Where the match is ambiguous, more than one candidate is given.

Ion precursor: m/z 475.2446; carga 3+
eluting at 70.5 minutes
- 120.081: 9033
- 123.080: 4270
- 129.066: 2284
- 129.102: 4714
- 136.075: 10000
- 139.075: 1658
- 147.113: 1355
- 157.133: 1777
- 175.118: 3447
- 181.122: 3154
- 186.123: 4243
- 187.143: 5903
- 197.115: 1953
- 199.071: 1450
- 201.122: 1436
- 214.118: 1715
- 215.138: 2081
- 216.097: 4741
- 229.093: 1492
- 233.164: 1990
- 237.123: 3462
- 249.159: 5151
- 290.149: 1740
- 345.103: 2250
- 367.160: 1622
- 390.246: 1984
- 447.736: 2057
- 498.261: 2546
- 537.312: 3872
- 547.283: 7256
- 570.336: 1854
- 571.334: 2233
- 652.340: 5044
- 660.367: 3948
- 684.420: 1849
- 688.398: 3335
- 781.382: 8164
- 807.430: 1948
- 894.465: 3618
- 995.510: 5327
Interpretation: TNNVTLEDFSKR
Est. probability: 99%
Mods: none
Molecular formula: C60H98N18O22
Matched intensity: 37%
Bond coverage: 8 of 11
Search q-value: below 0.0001
Source protein: 5'-3' exoribonuclease 1 (XRN1, P22147)
Location: 777-788
Organism: Saccharomyces cerevisiae
Neutral mass: 1422.712 Da
Annotated peaks: 120.081 = immonium F, 781.382 = y6, 995.510 = y8, 652.340 = y5, 216.097 = b2, 537.312 = y4, 894.465 = y7, 175.118 = y1, 498.261 = y8++, 447.736 = y7++, 390.246 = y3, 199.071 = b2-NH3

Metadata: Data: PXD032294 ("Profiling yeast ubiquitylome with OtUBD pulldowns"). The sample is from Saccharomyces cerevisiae. Conditions of this sample: material: whole cell lysate, affinity pulldown eluate; medium: YPD; time: mid-exponential phase. Enzyme: trypsin. Mass spectrometer: Q Exactive.